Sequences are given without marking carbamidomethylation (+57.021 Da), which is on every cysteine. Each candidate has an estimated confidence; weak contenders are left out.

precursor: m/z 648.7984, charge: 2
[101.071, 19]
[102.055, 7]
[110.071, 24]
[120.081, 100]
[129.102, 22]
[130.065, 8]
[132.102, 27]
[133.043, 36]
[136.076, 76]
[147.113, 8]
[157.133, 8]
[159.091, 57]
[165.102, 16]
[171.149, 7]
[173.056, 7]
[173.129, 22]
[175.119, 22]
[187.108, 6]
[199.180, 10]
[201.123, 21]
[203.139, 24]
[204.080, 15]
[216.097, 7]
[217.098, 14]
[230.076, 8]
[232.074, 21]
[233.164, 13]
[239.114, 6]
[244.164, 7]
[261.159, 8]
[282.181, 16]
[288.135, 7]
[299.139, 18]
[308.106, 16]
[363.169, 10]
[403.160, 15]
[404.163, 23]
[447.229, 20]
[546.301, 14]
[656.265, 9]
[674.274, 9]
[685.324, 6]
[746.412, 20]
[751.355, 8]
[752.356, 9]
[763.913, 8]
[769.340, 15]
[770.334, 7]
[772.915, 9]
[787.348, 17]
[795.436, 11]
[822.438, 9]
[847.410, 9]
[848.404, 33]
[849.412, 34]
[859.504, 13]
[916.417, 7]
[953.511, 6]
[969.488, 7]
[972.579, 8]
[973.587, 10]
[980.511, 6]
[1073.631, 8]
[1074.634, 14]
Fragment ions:
132.102: y1
203.139: y2
363.169: y3
173.056: b2
674.274: b7
656.265: b7-H2O
769.340: b8-H2O
770.334: b8-NH3
916.417: b9-H2O
101.071: imm. Q
120.081: imm. F
133.043: imm. C(cam)
Match: DGSQQTGLFCAL, 0.90
PTMs: only the fixed ones
Monoisotopic mass: 1295.5816 Da
Termini: one end was not made by the enzyme

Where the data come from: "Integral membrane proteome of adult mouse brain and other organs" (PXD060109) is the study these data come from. The sample derives from Mus musculus. Experimental condition: genotype: wild type; material: spleen; extract: integral membrane fraction (carbonate-extracted); time: adult. Digestion protease: trypsin.